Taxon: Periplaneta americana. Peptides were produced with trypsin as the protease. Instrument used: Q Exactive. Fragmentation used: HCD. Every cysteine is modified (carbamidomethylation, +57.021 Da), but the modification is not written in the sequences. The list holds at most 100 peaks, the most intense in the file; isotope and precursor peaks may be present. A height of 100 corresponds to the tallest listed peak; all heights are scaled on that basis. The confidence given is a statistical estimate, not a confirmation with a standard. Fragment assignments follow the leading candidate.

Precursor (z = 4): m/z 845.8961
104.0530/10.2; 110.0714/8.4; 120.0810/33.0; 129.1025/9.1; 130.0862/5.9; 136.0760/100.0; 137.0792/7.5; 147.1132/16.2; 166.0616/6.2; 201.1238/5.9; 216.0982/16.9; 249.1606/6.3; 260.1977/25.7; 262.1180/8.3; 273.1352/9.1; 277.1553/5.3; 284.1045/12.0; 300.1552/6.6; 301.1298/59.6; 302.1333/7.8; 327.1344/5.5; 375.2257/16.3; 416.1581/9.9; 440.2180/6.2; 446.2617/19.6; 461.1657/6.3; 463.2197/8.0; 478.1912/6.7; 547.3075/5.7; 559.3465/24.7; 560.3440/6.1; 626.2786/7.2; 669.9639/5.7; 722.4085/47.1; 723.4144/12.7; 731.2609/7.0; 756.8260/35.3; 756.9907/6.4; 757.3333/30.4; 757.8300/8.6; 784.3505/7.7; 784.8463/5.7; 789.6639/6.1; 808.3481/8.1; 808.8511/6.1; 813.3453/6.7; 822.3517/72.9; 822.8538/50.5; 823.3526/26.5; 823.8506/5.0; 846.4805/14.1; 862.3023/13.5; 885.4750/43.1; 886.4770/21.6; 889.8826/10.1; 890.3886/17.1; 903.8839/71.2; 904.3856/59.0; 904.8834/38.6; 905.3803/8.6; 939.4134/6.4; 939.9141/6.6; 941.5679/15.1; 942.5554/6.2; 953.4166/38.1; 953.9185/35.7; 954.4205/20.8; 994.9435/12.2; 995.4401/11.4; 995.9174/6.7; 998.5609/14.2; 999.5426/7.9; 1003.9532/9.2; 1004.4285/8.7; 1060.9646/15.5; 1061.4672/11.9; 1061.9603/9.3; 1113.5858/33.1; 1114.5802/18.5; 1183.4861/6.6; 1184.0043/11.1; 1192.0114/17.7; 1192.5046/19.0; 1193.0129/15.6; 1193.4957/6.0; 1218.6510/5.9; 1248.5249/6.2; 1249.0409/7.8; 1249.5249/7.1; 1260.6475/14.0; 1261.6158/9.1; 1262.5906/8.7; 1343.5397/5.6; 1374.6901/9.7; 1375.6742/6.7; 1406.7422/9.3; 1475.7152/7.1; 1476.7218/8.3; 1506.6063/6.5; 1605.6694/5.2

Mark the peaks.
136.0760 imm. Y, 822.3517 b14++, 903.8839 b15++, 301.1298 b2, 904.3856 b15++ M+1, 822.8538 b14++ M+1, 722.4085 y6, 885.4750 y7, 904.8834 b15++ M+2, 953.4166 b16++, 953.9185 b16++ M+1, 756.8260 b13++, 1113.5858 y9, 120.0810 imm. F, 757.3333 b13++ M+1, 823.3526 b14++ M+2, 260.1977 y2, 559.3465 y5, 886.4770 y7 M+1, 954.4205 b16++ M+2, 446.2617 y4, 1192.5046 b20++ M+1, 1114.5802 y9 M+1, 1192.0114 b20++, 216.0982 internal TN, 375.2257 y3, 147.1132 y1, 1193.0129 b20++ M+2, 1060.9646 b18++, 998.5609 y8, 1260.6475 y10, 862.3023 b7, 723.4144 y6 M+1, 994.9435 b17-H2O++, 1061.4672 b18++ M+1, 995.4401 b17-H2O++ M+1, 104.0530 imm. M, 416.1581 b3, 1374.6901 y11, 1061.9603 b18++ M+2, 1003.9532 b17++, 273.1352 a2, 129.1025 y1-H2O, 757.8300 b13++ M+2, 905.3803 b15++ M+3, 110.0714 imm. H, 262.1180 internal NF, 463.2197 internal YIAD, 302.1333 b2 M+1, 137.0792 imm. Y M+1, 731.2609 b6, 478.1912 internal TNFD, 813.3453 b14-H2O++, 300.1552 internal IAD, 1183.4861 b20-NH3++, 249.1606 internal LY-CO, 440.2180 internal LYY, 130.0862 y1-NH3, 201.1238 internal VT, 327.1344 internal YY, 277.1553 internal LY, 823.8506 b14++ M+3

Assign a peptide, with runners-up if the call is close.
1. YHN[+0.9840]GEEMPVRPSNMYVTNFDLYYIADIK (98%)

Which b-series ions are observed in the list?
b2, b3, b6, b7, b13, b14, b15, b16, b17, b18 and b20.